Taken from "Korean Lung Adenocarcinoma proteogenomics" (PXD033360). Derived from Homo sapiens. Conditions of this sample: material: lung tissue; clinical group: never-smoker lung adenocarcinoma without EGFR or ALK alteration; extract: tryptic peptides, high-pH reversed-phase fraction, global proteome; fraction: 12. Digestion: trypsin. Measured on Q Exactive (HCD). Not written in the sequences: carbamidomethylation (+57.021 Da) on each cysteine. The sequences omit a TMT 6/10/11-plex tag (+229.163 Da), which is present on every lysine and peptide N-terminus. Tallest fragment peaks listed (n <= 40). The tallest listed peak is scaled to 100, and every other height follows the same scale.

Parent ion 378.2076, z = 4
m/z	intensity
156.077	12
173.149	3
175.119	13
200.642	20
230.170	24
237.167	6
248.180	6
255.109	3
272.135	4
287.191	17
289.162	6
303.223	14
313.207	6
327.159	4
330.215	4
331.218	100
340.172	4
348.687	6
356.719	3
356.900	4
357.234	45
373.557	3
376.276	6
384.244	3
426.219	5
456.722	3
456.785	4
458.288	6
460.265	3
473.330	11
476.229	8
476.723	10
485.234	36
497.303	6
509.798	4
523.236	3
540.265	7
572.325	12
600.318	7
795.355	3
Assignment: TPIGTDRNHNR [very high, 99%]
PTMs: only the fixed ones; Calculated monoisotopic mass: 1508.8011 Da; Precursor mass error: +0.1 ppm; Backbone bonds with an ion: 8 of 10; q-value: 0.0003; Protein: Tyrosine-protein kinase BAZ1B (BAZ1B, Q9UIG0); Position in protein: 901-911; Measured neutral mass: 1508.801 Da; Residues whose order the peaks leave open: P2-I3, T5-D6
Annotation:
175.119: y1
230.170: intact tag
272.135: y2-17
289.162: y2
303.223: a1
331.218: b1
340.172: y5-17^2
348.687: y5^2
426.219: y3
456.722: y7^2
476.229: y8-18^2
476.723: y8-17^2
485.234: y8^2
523.236: y4-17
540.265: y4